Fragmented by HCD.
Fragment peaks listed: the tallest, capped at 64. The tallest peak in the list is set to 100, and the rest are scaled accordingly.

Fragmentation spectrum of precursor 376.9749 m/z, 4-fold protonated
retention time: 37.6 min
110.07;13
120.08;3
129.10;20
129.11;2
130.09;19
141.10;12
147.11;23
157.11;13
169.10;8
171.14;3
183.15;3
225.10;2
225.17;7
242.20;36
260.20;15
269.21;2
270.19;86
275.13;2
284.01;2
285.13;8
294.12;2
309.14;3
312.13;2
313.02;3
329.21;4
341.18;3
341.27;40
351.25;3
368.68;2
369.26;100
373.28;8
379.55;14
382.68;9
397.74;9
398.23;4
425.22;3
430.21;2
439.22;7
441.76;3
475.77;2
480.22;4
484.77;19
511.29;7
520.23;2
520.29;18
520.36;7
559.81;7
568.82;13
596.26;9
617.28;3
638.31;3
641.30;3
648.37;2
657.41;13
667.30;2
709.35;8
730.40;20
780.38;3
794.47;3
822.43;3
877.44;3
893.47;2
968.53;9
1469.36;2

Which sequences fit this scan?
{"RIVPASSHHFLLK": "99%"}

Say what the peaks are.
369.26 → b3
270.19 → b2
341.27 → a3
242.20 → a2
147.11 → y1
129.10 → y1-18
130.09 → y1-17
484.77 → y8^2
520.29 → y9^2
260.20 → y2
379.55 → y10^3
657.41 → y5
568.82 → y10^2
110.07 → H immonium
141.10 → int. PA-28
968.53 → y8
397.74 → y6^2
169.10 → int. PA
285.13 → int. HF
373.28 → y3
520.36 → y4
559.81 → y10-18^2
480.22 → int. PASSH
329.21 → y5^2
120.08 → F immonium
351.25 → b3-18
617.28 → int. PASSHH
794.47 → y6
312.13 → int. SSH
294.12 → int. SSH-18
225.10 → int. SH
129.11 → a1
275.13 → int. HH
475.77 → y8-18^2

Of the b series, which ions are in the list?
b2 and b3.

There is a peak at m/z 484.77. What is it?
For m/z 484.77, the assignment is y8^2: the last 8 residues (SSHHFLLK), charge 2+.

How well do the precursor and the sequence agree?
Compared with the calculated m/z (376.9741), the error amounts to +2.0 ppm.

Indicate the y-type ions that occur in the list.
y1, y2, y3, y4, y5, y6, y8, y9 and y10.